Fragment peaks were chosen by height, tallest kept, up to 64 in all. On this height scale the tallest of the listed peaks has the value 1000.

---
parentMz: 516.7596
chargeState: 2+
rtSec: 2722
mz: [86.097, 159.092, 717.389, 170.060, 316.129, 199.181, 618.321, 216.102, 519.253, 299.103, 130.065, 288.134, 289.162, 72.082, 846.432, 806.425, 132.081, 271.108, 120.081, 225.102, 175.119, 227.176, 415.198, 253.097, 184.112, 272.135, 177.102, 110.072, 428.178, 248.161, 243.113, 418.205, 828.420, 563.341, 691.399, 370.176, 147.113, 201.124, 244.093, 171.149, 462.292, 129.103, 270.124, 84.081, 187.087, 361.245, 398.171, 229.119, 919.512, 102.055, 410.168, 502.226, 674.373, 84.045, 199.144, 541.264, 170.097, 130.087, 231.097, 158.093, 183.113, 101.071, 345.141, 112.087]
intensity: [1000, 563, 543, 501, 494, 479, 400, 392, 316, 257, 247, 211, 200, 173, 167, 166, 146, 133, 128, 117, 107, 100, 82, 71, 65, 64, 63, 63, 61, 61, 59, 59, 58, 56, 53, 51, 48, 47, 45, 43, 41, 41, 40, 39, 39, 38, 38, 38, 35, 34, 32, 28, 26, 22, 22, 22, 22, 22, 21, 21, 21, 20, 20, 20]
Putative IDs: {"WEVVTENR": "confident, 99%"}
PTMs: none
Formula: C45H69N13O15
Precursor error: +1.0 ppm
Share of listed intensity explained: 44%
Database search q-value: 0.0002
From protein: Flavin-containing monooxygenase (LOC127350568, A0A8C4DID8)
Residues: 125-132
Observed mass: 1031.505 Da
Assignments: 72.082 -> imm. V, 84.045 -> imm. E-H2O, 102.055 -> imm. E, 112.087 -> imm. R-NH3, 158.093 -> y1-NH3, 159.092 -> imm. W, 171.149 -> int(VV-CO), 175.119 -> y1, 183.113 -> int(VT-H2O), 199.144 -> int(VV), 201.124 -> int(VT), 229.119 -> int(EV), 231.097 -> int(TE), 244.093 -> int(EN), 272.135 -> y2-NH3, 288.134 -> a2, 289.162 -> y2, 316.129 -> b2, 345.141 -> int(TEN), 415.198 -> b3, 418.205 -> y3, 502.226 -> y4-NH3, 519.253 -> y4, 618.321 -> y5, 717.389 -> y6, 828.420 -> y7-H2O, 846.432 -> y7
Apparently also in the isolation window: LLDQTTLTK, charge 2, m/z 516.80; its peaks: 147.113 -> y1, 227.176 -> b2, 248.161 -> y2, 361.245 -> y3, 462.292 -> y4, 563.341 -> y5, 691.399 -> y6, 806.425 -> y7, 919.512 -> y8

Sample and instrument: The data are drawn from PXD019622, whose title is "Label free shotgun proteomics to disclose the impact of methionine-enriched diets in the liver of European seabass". Derived from Dicentrarchus labrax. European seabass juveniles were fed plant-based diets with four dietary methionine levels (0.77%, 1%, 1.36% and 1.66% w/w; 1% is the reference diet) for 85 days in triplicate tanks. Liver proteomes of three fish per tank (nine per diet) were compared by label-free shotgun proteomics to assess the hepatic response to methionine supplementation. Sample details: material: liver; time: 85 days of feeding. Digestion protease: trypsin. For these measurements the instrument was Q Exactive.